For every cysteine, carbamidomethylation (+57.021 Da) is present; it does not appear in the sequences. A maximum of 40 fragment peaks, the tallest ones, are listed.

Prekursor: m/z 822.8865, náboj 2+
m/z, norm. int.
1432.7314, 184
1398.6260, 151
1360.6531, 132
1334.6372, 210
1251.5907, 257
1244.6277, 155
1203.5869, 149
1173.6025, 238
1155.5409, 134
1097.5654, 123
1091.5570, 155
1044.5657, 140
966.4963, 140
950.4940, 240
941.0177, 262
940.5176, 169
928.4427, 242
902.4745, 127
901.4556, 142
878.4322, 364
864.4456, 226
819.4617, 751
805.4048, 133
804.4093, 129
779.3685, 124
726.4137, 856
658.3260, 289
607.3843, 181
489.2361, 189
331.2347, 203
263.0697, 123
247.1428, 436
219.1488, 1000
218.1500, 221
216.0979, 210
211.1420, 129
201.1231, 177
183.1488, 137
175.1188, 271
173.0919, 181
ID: FVM(ox)DGEMPDYLLAK
Match confidence: fairly confident
Other possibilities: FVMDGEM(ox)PDYLLAK - doubtful
Elemental formula: C74H113N15O23S2
Monoisotopic mass: 1643.7575 Da
Matched intensity: 41%
Observed mass: 1643.758 Da
Ion assignments (best match): 218.15 is y2, 331.23 is y3, 607.38 is y5, 819.46 is y7, 950.49 is y8, 1251.59 is y11, 1398.63 is y12, 247.14 is b2, 201.12 is y2-NH3, 1334.64 is y12-CH4SO, 219.15 is a2, 489.24 is internal PDYL

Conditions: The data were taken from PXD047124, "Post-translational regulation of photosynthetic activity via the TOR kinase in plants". This one is from Nicotiana benthamiana. Experimental condition: material: leaf; treatment: biotin labelling; time: 2 h; extract: streptavidin enrichment of biotinylated proteins. The enzyme used for digestion was trypsin. Instrument used: Q Exactive. Fragmentation used: HCD.